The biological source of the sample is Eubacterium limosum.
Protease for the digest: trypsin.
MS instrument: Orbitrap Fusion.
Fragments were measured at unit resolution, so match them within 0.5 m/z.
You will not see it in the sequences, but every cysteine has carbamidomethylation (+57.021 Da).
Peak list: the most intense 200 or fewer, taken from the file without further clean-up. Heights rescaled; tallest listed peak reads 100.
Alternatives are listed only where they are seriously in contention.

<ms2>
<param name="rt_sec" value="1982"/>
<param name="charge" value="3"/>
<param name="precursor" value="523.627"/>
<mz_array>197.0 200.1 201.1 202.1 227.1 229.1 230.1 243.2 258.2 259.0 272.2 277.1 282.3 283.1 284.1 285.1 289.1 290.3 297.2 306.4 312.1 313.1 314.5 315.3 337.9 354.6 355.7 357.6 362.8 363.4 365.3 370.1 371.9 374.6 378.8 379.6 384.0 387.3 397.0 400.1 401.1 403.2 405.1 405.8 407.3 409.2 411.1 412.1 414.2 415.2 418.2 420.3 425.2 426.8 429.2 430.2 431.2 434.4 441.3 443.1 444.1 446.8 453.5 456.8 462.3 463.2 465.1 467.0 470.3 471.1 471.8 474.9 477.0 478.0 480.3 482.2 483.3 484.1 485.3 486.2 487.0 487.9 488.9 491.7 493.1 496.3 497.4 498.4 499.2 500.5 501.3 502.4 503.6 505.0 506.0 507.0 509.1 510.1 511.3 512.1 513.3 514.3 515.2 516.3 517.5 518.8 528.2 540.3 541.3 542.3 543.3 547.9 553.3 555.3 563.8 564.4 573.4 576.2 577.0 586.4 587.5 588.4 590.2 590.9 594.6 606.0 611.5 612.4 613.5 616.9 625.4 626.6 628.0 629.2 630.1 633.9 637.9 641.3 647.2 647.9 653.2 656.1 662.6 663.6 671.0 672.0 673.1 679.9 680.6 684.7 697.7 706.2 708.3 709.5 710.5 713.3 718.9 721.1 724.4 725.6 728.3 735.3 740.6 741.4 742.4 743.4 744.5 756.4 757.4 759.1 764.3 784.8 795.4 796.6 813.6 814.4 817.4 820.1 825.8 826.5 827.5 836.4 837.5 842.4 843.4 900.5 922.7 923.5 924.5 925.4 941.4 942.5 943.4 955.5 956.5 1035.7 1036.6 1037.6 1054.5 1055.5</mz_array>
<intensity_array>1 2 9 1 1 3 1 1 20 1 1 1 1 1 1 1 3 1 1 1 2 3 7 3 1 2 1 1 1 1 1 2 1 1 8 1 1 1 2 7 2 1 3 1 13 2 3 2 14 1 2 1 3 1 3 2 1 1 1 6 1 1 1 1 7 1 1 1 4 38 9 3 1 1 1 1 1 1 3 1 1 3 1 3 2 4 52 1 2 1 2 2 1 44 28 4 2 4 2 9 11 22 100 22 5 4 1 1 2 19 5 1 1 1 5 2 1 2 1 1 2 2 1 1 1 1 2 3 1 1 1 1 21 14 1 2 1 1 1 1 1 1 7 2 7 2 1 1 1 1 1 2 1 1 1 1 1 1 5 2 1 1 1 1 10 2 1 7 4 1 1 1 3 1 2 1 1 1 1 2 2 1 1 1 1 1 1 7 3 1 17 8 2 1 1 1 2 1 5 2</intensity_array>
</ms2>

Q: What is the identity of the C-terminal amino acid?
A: Arginine, written R.

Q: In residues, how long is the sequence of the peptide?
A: 14 amino acid residues.

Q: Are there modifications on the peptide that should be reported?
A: The answer is no.

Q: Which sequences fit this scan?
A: IDTIVSLAQLPENR
Reliability: 99%
Competing matches: none

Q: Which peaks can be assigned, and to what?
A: y4 (515.2), y4 isotope (516.3), y9 2+ or a5 (514.3), y5 (628.0), y4 2+ (258.2), b5 (542.3), b9 (941.4), y7 2+ (414.2), b8 2+ (407.3), b7 (742.4), a2 (201.1), b9 2+ (471.8), y6 2+ (378.8), b9 isotope (942.5), y3-H2O (400.1), y12 2+ (671.0), y6 (756.4), b4 (443.1), b10 (1054.5), b5 isotope (543.3), y10 2+ (563.8), y6 isotope (757.4), b4-H2O (425.2), b2 (229.1), y2 (289.1), y3 (418.2), b7 isotope (743.4), b10 isotope (1055.5), y3-H2O isotope (401.1), b4 isotope (444.1)